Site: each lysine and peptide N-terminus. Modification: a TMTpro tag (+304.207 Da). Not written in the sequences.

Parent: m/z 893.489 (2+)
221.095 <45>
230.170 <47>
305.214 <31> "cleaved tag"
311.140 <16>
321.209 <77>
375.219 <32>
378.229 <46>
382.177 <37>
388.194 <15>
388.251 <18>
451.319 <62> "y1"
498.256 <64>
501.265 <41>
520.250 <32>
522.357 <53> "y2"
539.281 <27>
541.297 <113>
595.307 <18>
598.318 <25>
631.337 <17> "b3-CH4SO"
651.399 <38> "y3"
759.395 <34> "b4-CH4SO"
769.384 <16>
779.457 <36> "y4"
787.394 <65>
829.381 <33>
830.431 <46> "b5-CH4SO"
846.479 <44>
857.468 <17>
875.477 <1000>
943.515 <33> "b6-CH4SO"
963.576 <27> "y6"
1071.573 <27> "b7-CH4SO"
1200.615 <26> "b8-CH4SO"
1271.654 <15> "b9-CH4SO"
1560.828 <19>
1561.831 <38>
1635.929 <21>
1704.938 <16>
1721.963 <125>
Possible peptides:
  M(+15.99)ENQALQEAK [fairly confident]
Modified residues: oxidation on M1 | Backbone bonds with an ion: 5 of 9 | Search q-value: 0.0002 | From protein: Brefeldin A-inhibited guanine nucleotide-exchange protein 1 (Arfgef1, G3X9K3) | Position in protein: 209-218 | Residues whose order the peaks leave open: M1-Q4, A5-L6

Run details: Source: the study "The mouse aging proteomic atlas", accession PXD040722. The sample analysed here came from Mus musculus. Sample details: strain: C57BL/6J; genotype: wild type; mixed in run: ages 6, 15, 24 and 30 months. Protein digestion was performed with trypsin. Mass spectrometer used: Orbitrap Fusion Lumos.